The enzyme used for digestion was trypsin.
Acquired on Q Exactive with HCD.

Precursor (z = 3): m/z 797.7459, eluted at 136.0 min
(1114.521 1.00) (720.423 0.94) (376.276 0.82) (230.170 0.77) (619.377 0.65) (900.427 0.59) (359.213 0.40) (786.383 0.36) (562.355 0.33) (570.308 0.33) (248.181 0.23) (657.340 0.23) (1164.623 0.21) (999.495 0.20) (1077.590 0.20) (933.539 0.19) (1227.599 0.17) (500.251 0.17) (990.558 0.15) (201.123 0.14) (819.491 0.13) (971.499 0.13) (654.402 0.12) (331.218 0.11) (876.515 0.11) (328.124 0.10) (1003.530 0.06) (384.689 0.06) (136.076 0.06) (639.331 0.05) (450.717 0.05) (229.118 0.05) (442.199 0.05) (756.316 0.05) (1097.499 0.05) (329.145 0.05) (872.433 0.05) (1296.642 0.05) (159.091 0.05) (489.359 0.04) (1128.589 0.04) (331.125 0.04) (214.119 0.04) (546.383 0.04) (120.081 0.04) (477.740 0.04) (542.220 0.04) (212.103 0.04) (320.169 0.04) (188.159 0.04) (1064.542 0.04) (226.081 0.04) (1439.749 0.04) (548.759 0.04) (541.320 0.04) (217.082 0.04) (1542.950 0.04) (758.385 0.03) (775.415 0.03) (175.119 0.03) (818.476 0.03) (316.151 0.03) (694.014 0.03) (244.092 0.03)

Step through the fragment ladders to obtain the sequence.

A precursor at m/z 797.7459 with charge 3+ means a neutral mass of 2390.216 Da.

y-ion series, C-terminus onward, starting at 19.018 (water plus a proton):
y1 376.276: +357.258 = K(+229.16)
y2 562.355: +186.079 = W
y3 619.377: +57.022 = G
y4 720.423: +101.046 = T
y5 819.491: +99.068 = V
y6 876.515: +57.024 = G
y7 933.539: +57.024 = G
y8 990.558: +57.019 = G
y9 1077.590: +87.032 = S
y10 1164.623: +87.033 = S
Step from the final y ion to the whole peptide (MH+): 1226.60 = a gap, not read here

Series: b; read from: N-terminus; start: a proton (1.007):
b1 359.213: +358.206 = E with the terminal +229.16
b3 570.308: +211.095 = a gap that fits N + P (order open)
b4 657.340: +87.032 = S
b5 786.383: +129.043 = E
b6 900.427: +114.044 = N
b7 999.495: +99.068 = V
b8 1114.521: +115.026 = D
b9 1227.599: +113.078 = L/I

Partial sequence: [TMT6plex]-E[211.095 Da]SENVDLSSGGGVTGWK[TMT6plex]. L = Leu or Ile.

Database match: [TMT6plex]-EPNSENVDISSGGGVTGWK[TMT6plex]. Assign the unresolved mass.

PN accounts for the 211.095 gap (calc. 211.096).
The peptide's calculated mass is 2390.212 Da.

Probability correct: 99%
Fragment ions: Imm-W = 159.09 | int. IS = 201.12 | int. PN = 212.10 | int. NV = 214.12 | int. SE = 217.08 | int. EN-H2O = 226.08 | int. DI = 229.12 | cleaved tag = 230.17 | int. EN = 244.09 | int. DIS = 316.15 | int. NVD = 329.15 | int. NSE = 331.13 | a1 = 331.22 | b1 = 359.21 | y1 = 376.28 | int. PNSEN = 542.22 | y2 = 562.36 | b3 = 570.31 | y3 = 619.38 | b4-H2O = 639.33 | b4 = 657.34 | y4 = 720.42 | a5 = 758.39 | b5 = 786.38 | y5 = 819.49 | a6 = 872.43 | y6 = 876.52 | b6 = 900.43 | y7 = 933.54 | a7 = 971.50 | y8 = 990.56 | b7 = 999.50 | y9 = 1077.59 | b8-NH3 = 1097.50 | b8 = 1114.52 | y10 = 1164.62 | b9 = 1227.60